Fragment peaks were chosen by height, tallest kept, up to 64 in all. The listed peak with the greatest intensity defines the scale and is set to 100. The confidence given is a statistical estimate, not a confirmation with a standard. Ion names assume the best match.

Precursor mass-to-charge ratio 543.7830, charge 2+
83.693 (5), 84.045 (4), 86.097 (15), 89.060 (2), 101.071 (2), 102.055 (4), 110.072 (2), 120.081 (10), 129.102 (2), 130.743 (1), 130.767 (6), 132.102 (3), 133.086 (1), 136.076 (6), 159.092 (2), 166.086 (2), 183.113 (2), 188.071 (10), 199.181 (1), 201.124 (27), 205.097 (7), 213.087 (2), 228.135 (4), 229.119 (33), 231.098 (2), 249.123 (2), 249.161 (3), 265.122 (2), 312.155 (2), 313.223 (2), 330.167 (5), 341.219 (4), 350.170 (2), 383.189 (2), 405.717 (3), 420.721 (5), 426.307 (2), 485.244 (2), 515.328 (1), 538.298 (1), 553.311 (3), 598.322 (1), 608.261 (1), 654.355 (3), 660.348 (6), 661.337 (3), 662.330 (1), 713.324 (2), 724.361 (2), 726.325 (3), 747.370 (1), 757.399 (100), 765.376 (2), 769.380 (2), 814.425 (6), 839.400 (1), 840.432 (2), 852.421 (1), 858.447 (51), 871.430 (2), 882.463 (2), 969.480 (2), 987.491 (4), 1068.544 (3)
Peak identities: y(1) +W = 205.097 | y(5) = 660.348 | y(6) +P = 757.399 | y(7) +T = 858.447 | y(8) +E = 987.491 | b(2) +VE = 229.119 | b(3) +T = 330.167 | b(7) = 769.380 | b(8) +L = 882.463 | y(7)-H2O = 840.432 | y(7)-H2O^2+ = 420.721 | y(8)-H2O = 969.480 | y(8)-H2O^2+ = 485.244 | b(3)-H2O = 312.155 | a(2) = 201.124 | int ET-H2O = 213.087 | int ET = 231.098 | int PGREL = 553.311 | imm(E-H2O) = 84.045 | imm(L/I) = 86.097 | imm(E) = 102.055 | imm(W) = 159.092
Rank 1: VETPGRELW
Reliability: confident, 99%
Calculated mass: 1085.5506 Da
Precursor mass error: +0.8 ppm
Backbone bonds with an ion: 6 of 8
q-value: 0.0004
Protein: Transcription factor SOX-12 (SOX12, O15370)
Precursor neutral mass: 1085.551 Da
Stretches of unproven order: G5-E7

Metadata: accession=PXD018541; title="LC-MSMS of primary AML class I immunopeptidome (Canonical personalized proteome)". Species: Homo sapiens. Sample conditions: material: xenograft tumor from NSG mouse; clinical group: acute myeloid leukemia; extract: MHC class I peptides. The workflow contained no protease digestion step. Instrument of acquisition: Q Exactive HF.